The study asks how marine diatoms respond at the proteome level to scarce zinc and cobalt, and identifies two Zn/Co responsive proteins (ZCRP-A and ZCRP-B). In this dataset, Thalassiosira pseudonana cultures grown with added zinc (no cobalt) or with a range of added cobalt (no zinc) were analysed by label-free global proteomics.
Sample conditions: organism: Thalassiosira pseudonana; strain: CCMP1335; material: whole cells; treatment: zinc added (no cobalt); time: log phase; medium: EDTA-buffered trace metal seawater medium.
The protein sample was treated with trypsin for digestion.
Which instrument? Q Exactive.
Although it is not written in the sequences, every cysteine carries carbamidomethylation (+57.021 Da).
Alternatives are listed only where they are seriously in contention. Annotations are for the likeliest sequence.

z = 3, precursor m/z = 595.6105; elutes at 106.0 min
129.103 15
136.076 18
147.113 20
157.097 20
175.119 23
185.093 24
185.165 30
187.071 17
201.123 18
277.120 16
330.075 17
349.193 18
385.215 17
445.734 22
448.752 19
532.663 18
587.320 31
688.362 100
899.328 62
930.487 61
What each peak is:
| m/z | ion |
|---|---|
| 129.103 | y1-H2O |
| 136.076 | imm Y |
| 147.113 | y1 |
| 157.097 | a2 |
| 185.093 | b2 |
| 201.123 | VT internal |
| 277.120 | FE internal |
| 385.215 | y3 |
| 587.320 | y5 |
| 688.362 | y6 |
| 899.328 | b7 |
Hits:
#1 SPFEYCDVVTTTTHK (0.90)
Mods: only the fixed ones
Calculated mass: 1783.8087 Da
Precursor mass error: +0.5 ppm
Bonds covered: 6 of 14
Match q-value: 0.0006
Protein match: Serine hydroxymethyltransferase (THAPSDRAFT_26031, B8CCS6)
Neutral mass: 1783.810 Da